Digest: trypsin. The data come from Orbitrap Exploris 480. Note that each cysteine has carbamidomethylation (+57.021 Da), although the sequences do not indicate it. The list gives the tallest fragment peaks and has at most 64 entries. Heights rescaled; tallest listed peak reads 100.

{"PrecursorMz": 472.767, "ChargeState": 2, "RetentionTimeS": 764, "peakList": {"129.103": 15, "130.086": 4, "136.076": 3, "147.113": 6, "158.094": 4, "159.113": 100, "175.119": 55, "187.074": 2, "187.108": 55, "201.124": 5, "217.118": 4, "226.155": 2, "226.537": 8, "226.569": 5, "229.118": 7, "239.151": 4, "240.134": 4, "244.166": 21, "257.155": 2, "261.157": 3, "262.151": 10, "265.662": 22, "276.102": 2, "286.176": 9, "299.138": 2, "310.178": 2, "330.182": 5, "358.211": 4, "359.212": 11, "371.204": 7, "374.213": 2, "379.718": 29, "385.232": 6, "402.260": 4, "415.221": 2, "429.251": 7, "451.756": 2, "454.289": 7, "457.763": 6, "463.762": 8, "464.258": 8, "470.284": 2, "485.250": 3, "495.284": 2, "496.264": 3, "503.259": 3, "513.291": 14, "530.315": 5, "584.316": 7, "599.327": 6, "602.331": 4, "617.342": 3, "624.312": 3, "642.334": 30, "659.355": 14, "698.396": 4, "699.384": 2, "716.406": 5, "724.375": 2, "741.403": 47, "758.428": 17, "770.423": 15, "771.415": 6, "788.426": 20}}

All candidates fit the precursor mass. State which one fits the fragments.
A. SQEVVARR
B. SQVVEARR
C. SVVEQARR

C: SVVEQARR.

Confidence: 0.99
Fragment matches: 158.09 (y1-NH3); 159.11 (a2); 175.12 (y1); 187.11 (b2); 201.12 (internal-VE-CO); 229.12 (internal-VE); 265.66 (y4 2+); 286.18 (b3); 330.18 (y5 2+); 371.20 (y6-NH3 2+); 379.72 (y6 2+); 385.23 (y3-NH3); 402.26 (y3); 415.22 (b4); 429.25 (y7 2+); 463.76 (p-H2O 2+); 464.26 (p-NH3 2+); 485.25 (internal-EQAR); 513.29 (y4-NH3); 530.32 (y4); 642.33 (y5-NH3); 659.36 (y5); 741.40 (y6-NH3); 758.43 (y6); 770.42 (b7)